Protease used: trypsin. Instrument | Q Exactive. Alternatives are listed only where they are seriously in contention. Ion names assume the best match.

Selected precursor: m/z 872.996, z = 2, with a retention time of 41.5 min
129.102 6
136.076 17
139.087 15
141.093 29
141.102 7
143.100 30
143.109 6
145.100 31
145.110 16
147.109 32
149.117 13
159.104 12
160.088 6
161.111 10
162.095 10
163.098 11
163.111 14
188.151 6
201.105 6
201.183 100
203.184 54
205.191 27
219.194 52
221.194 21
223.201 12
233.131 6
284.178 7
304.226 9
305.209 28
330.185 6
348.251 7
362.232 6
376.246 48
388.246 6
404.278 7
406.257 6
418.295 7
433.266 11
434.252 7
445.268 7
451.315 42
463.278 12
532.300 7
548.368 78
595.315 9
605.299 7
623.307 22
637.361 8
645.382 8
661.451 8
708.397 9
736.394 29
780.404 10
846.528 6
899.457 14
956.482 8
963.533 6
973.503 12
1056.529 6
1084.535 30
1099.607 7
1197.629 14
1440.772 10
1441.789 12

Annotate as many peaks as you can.
y(1)	451.32
y(2)	548.37
y(3)	661.45
y(5)	846.53
b(1)	376.25
b(2)	463.28
b(3)	623.31
b(4)	736.39
b(5)	899.46
b(6)	956.48
b(7)	1084.54
b(8)	1197.63
b(2)-H2O	445.27
b(3)-H2O	605.30
a(1)	348.25
a(3)	595.32
a(4)	708.40
imm. Y	136.08
whole tag	305.21

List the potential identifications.
[iTRAQ8plex]-ASC[Carbamidomethyl]LYGQLPK[iTRAQ8plex]
Confidence in the match: secure
Lower-ranked matches: n/a

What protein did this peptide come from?
Glutathione S-transferase P (GSTP1, P09211), residues 46 to 55.